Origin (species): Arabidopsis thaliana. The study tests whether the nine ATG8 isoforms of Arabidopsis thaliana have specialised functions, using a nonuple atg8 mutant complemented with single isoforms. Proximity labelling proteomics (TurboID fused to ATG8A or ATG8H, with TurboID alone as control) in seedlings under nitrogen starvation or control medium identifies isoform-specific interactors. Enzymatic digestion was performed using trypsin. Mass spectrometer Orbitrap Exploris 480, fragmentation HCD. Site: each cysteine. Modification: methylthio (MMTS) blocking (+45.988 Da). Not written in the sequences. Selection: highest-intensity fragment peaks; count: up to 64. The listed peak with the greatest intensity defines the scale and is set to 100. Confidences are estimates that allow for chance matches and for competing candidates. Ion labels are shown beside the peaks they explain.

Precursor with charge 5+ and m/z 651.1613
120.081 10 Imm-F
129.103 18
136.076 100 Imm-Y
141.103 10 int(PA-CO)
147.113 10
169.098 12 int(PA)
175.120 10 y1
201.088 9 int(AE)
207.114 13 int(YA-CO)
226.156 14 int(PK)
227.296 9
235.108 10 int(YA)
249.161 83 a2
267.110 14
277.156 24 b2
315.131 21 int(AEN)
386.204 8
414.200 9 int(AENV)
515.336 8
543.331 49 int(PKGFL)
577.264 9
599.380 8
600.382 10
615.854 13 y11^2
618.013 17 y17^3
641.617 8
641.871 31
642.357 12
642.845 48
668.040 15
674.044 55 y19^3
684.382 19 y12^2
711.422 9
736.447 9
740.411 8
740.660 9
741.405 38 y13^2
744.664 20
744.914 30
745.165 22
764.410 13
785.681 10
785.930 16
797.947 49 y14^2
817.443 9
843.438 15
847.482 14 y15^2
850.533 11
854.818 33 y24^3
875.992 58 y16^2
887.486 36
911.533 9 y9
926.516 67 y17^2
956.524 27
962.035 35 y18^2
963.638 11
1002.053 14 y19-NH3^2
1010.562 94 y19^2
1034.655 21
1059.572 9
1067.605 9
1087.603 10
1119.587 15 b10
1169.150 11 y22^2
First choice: IYAENVPKGFLPATGVLNHYRPVAVSPSVR (prob. 0.99)
Formula: C150H235N41O40
Theoretical neutral mass: 3250.7615 Da
Backbone bonds with an ion: 15 of 29
Precursor neutral mass: 3250.770 Da